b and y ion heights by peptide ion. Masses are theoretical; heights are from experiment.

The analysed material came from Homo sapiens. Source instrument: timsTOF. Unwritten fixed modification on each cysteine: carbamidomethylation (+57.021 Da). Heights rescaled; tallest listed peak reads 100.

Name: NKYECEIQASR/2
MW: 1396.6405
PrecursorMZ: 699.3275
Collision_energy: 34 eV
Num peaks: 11
243.1452 83 b2
333.1881 57 y3
406.2085 100 b3
461.2467 36 y4
535.2511 42 b4
703.3734 28 y6
824.3243 25 b6
863.4040 28 y7
937.4084 34 b7
992.4466 60 y8
1155.5099 67 y9

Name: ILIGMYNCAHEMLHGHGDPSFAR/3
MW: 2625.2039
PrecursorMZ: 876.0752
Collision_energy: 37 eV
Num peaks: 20
340.2595 46 b3
397.2809 61 b4
472.2227 76 y9²⁺
480.2565 17 y4
528.3214 24 b5
540.7521 68 y10²⁺
577.3093 32 y5
692.3362 77 y6
727.3357 87 y13²⁺
749.3577 27 y7
911.3990 88 y16²⁺
939.4340 51 b16²⁺
943.4380 21 y9
968.4205 63 y17²⁺
1025.4583 80 b18²⁺
1049.9521 36 y18²⁺
1080.4969 39 y10
1143.9832 100 y20²⁺
1200.5251 27 y21²⁺
1226.5533 46 b22²⁺

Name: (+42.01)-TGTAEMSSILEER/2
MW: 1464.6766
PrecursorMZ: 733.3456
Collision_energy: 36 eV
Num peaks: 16
302.1347 63 b3
304.1616 47 y2
373.1718 20 b4
433.2041 90 y3
502.2144 100 b5
546.2882 86 y4
633.2549 50 b6
659.3723 78 y5
720.2869 27 b7
746.4043 49 y6
807.3189 31 b8
833.4363 47 y7
964.4768 34 y8
1033.4871 28 b10
1093.5194 56 y9
1164.5565 29 y10

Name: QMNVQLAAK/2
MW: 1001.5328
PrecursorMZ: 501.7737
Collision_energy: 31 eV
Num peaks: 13
218.1499 31 y2
260.1064 23 b2
289.1870 56 y3
374.1493 35 b3
402.2711 63 y4
473.2177 32 b4
530.3297 100 y5
601.2762 30 b5
629.3981 39 y6
714.3604 27 b6
743.4410 87 y7
856.4346 28 b8
874.4815 37 y8

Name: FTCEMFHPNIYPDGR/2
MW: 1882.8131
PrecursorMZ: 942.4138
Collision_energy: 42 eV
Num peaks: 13
232.1404 90 y2
444.2201 55 y4
607.2834 54 y5
669.2371 55 b5
720.3675 88 y6
816.3055 59 b6
834.4105 38 y7
931.4632 79 y8
953.3644 100 b7
1068.5221 51 y9
1215.5906 34 y10
1277.5442 92 b10
1346.6310 18 y11

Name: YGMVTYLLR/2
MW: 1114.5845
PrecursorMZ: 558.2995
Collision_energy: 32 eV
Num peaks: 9
352.1326 41 b3
401.2871 48 y3
451.2010 32 b4
552.2487 40 b5
564.3504 96 y4
665.3981 100 y5
764.4665 74 y6
895.5070 53 y7
952.5284 55 y8

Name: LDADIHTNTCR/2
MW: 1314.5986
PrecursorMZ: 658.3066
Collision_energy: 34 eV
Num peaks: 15
300.1554 40 b3
335.1496 42 y2
415.1823 40 b4
436.1973 42 y3
528.2664 18 b5
550.2402 25 y4
651.2879 100 y5
665.3253 61 b6
766.3730 12 b7
788.3468 25 y6
880.4159 13 b8
901.4308 15 y7
1016.4578 22 y8
1087.4949 15 y9
1202.5219 22 y10

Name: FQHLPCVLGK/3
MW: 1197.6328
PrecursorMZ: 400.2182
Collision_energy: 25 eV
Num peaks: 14
276.1343 71 b2
317.2183 85 y3
337.1887 100 y6²⁺
413.1932 68 b3
416.2867 61 y4
462.2602 59 y8²⁺
526.2772 74 b4
526.2895 61 y9²⁺
576.3174 74 y5
623.3300 72 b5
673.3702 94 y6
783.3607 46 b6
786.4542 32 y7
882.4291 44 b7